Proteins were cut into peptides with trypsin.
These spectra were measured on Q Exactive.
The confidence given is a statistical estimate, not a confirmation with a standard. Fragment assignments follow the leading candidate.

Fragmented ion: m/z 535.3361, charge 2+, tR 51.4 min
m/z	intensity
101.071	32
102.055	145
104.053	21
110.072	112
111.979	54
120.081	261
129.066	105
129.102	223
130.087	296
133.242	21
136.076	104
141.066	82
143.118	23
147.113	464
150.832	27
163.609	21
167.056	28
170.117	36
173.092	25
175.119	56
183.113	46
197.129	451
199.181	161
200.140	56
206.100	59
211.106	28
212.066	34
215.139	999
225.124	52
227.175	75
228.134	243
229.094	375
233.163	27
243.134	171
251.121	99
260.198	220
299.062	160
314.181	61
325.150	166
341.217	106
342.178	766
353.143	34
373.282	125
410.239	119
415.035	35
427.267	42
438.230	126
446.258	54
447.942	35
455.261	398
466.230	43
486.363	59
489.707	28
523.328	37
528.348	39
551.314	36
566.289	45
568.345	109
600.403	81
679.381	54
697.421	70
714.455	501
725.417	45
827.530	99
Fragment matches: 102.055 = a1 | 129.102 = y1-18 | 130.087 = y1-17 | 147.113 = y1 | 215.139 = a2 | 225.124 = b2-18 | 243.134 = b2 | 260.198 = y2 | 341.217 = int LIN | 342.178 = int INN | 373.282 = y3 | 455.261 = int LINN | 486.363 = y4 | 566.289 = b5-18 | 600.403 = y5 | 679.381 = b6-18 | 697.421 = y6-17 | 714.455 = y6 | 827.530 = y7
Putative peptide: ELINNLLIK (99%)
Elemental formula: C49H88N12O14
Calculated monoisotopic mass: 1068.6543 Da
Share of listed intensity explained: 56%
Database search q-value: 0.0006
Protein match: Branched-chain amino acid transport system II carrier protein (brnQ, S6A7V0)
Protein positions: 386-394
Measured neutral mass: 1068.658 Da